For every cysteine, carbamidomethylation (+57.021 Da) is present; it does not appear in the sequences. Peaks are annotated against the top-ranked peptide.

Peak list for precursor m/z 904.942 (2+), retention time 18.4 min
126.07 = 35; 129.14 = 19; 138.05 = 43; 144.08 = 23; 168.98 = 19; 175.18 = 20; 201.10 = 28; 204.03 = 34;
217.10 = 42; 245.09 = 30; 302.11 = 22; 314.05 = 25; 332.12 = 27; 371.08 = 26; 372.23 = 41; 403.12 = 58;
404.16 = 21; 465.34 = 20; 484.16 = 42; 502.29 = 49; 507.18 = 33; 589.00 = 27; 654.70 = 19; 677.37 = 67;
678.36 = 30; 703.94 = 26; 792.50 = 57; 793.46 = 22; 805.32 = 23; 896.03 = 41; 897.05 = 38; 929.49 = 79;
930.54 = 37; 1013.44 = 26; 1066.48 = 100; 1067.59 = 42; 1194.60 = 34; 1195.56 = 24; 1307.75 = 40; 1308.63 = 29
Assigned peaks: 175.18 (y1+), 201.10 (b2+), 245.09 (y2-NH3+), 314.05 (b3-H2O+), 332.12 (b3+), 403.12 (b4+), 404.16 (b4+ isotope), 465.34 (y9++), 484.16 (b5-H2O+), 502.29 (b5+), 507.18 (y5+), 589.00 (y11-H2O++), 654.70 (y12++), 677.37 (y7+), 678.36 (y7+ isotope), 703.94 (y13++), 792.50 (y8+), 793.46 (y8+ isotope), 805.32 (y15++), 896.03 (precursor-H2O++), 929.49 (y9+), 930.54 (y9+ isotope), 1066.48 (y10+), 1067.59 (y10+ isotope), 1194.60 (y11+), 1195.56 (y11+ isotope), 1307.75 (y12+), 1308.63 (y12+ isotope)
Proposed sequence: EAMAVLQHHDAVSGTSR 99%
Modified residues: none
Calculated monoisotopic mass: 1807.8635 Da
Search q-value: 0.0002
Neutral mass: 1807.869 Da

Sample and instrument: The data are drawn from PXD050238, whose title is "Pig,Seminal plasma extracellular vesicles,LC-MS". The biological source of the sample is Sus scrofa domesticus. Sample details: strain: Yorkshire; material: seminal plasma extracellular vesicles; extract: ultracentrifugation-isolated vesicles, urea lysis, FASP trypsin digest. Cleavage enzyme: trypsin. For these measurements the instrument was Orbitrap Fusion and fragmentation was done by HCD. MS2 resolution: low (0.5 m/z tolerance).